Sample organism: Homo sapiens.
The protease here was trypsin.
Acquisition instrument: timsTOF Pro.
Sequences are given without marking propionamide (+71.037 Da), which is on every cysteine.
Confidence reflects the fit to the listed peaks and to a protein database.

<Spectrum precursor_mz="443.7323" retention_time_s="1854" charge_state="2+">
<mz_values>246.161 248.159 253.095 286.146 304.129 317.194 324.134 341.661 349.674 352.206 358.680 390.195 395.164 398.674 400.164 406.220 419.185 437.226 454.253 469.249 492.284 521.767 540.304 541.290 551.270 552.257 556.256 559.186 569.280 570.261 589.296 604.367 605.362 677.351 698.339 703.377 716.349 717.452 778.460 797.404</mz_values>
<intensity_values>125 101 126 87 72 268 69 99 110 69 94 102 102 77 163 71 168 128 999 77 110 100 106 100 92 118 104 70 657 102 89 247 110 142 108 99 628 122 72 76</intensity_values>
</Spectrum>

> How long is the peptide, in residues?
8 residues.

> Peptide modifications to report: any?
The answer is no.

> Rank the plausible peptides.
GLFDHAAR (high)

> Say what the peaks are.
246.16 is y2, 253.10 is int DH, 317.19 is y3, 349.67 is y6-H2O^2+, 358.68 is y6^2+, 400.16 is int FDH, 406.22 is y7-H2O^2+, 437.23 is y4-NH3, 454.25 is y4, 551.27 is y5-H2O, 552.26 is b5-H2O, 569.28 is y5, 570.26 is b5, 698.34 is y6-H2O, 716.35 is y6

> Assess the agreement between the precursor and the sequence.
m/z calculated: 443.7301. Resulting error: +4.9 ppm.

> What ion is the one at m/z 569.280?
Assignment for m/z 569.280: y5, i.e. the last 5 residues (DHAAR), charge 1+.

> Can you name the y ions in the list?
y2, y3, y4, y5 and y6.